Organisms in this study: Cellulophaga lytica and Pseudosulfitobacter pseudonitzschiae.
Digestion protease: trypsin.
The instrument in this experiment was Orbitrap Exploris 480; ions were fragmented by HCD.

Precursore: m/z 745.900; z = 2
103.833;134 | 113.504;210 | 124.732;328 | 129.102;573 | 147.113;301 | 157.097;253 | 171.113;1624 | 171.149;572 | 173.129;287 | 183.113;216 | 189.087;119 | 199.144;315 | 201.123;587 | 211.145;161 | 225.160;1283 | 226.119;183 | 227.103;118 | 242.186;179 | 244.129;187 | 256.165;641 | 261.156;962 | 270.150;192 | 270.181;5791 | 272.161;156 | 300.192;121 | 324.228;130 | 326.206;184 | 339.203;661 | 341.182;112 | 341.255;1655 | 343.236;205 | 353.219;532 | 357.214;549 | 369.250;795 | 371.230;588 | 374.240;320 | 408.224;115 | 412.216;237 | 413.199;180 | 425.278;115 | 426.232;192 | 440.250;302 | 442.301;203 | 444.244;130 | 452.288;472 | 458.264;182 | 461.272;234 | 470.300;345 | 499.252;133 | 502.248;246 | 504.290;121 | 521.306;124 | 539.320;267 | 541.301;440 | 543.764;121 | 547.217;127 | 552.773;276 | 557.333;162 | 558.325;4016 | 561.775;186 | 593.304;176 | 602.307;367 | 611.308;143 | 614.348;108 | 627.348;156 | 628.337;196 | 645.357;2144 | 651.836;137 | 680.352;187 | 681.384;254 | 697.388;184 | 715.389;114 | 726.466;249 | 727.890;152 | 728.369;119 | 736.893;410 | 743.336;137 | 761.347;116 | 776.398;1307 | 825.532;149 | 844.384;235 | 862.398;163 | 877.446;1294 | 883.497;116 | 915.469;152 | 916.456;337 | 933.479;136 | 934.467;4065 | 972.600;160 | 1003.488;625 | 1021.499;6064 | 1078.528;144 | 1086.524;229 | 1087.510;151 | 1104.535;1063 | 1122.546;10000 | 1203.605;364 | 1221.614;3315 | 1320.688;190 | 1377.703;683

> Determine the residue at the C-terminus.
Lysine (K).

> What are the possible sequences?
IGVVTSGTMSPSLNK
Probability correct: 0.99

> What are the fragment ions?
ion	m/z
y(1)	147.11
y(2)	261.16
y(3)	374.24
y(4)	461.27
y(5)	558.33
y(6)	645.36
y(7)	776.40
y(8)	877.45
y(9)	934.47
y(10)	1021.50
y(11)	1122.55
y(11)^2	561.78
y(12)	1221.61
y(12)^2	611.31
y(13)	1320.69
y(14)	1377.70
b(2)	171.11
b(3)	270.18
b(4)	369.25
b(5)	470.30
b(6)	557.33
b(7)	614.35
b(10)	933.48
y(1)-18	129.10
y(2)-17	244.13
y(3)-17	357.21
y(4)-17	444.24
y(5)-17	541.30
y(6)-18	627.35
y(6)-17	628.34
y(9)-18	916.46
y(10)-18	1003.49
y(10)-18^2	502.25
y(11)-18	1104.54
y(11)-18^2	552.77
y(12)-18	1203.61
y(12)-18^2	602.31
y(13)-18^2	651.84
y(14)-18^2	680.35
b(5)-18	452.29
b(6)-18	539.32
b(8)-18	697.39
b(10)-18	915.47
a(3)	242.19
a(4)	341.26
a(5)	442.30
parent-18^2	736.89
internal-GV	157.10
internal-VV-28	171.15
internal-VT-28	173.13
internal-VT-18	183.11
internal-TS	189.09
internal-VV	199.14
internal-VT	201.12
internal-GVV	256.17
internal-VVT	300.19

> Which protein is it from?
Aminomethyltransferase (gcvT, F0RH85, Cellulophaga lytica), residues 308 to 322.

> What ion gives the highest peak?
At m/z 1122.546: y(11), corresponding to the last 11 residues (TSGTMSPSLNK), charge 1+.

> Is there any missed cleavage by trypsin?
The peptide contains none.

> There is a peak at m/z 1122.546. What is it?
Identity of m/z 1122.546: y(11) - the last 11 residues (TSGTMSPSLNK), charge 1+.